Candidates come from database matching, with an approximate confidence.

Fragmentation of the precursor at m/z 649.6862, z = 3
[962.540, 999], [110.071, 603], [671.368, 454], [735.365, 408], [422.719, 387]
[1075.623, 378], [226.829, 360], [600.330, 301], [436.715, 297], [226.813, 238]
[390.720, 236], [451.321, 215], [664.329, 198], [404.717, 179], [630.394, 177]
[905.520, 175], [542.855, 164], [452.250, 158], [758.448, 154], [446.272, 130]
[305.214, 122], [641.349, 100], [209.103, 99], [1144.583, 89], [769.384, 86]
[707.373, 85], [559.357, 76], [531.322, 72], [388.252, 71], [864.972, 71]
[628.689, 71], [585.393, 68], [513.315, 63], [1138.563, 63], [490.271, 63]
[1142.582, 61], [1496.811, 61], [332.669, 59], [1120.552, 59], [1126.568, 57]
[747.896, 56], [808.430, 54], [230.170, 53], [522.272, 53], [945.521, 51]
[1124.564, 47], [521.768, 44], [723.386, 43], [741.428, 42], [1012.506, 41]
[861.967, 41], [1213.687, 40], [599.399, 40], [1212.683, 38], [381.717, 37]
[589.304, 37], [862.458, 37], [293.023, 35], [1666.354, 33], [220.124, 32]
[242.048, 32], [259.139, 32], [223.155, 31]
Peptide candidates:
1. [TMTpro]-M[Oxidation]PDAHIGFQALGLTR | confident, 99%
Modifications: a TMTpro tag on the N-terminus and oxidation on M1
Formula: C80[13C]7H140N22[15N]2O24S
Calculated monoisotopic mass: 1946.0369 Da
Error: -0.0 ppm
Share of listed intensity explained: 60%
Protein match: Phosphatidylglycerol--prolipoprotein diacylglyceryl transferase (lgt, P60967)
Position in protein: 297-311
Taxon: Bdellovibrio bacteriovorus
Measured neutral mass: 1946.037 Da
Residues whose order the peaks leave open: P2-D3, G12-R15
Ion assignments:
110.071	imm H
209.103	AH internal
259.139	y2-NH3
305.214	whole tag
436.715	b5^2+
446.272	y4
452.250	b1
521.768	b7^2+
522.272	b7^2+ isotope
559.357	y5
600.330	b3-CH4SO
630.394	y6
664.329	b3
671.368	b4-CH4SO
707.373	a4
735.365	b4
741.428	y7-NH3
758.448	y7
808.430	b5-CH4SO
905.520	y8
945.521	y9-NH3
962.540	y9
1075.623	y10
1212.683	y11
1213.687	y11 isotope

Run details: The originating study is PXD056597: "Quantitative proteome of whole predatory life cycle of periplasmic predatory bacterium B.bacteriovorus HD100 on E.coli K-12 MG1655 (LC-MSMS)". The biological material was derived from Bdellovibrio bacteriovorus HD100. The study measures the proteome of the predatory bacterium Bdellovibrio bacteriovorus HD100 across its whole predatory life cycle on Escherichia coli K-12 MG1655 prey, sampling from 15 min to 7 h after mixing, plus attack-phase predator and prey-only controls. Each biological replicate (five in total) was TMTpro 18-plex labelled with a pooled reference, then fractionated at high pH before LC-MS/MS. Experimental condition: strain: HD100 and K-12 MG1655; material: cell pellet; genotype: wild type; medium: Ca/HEPES buffer. Protein digestion was performed with trypsin. Run on Orbitrap Fusion Lumos.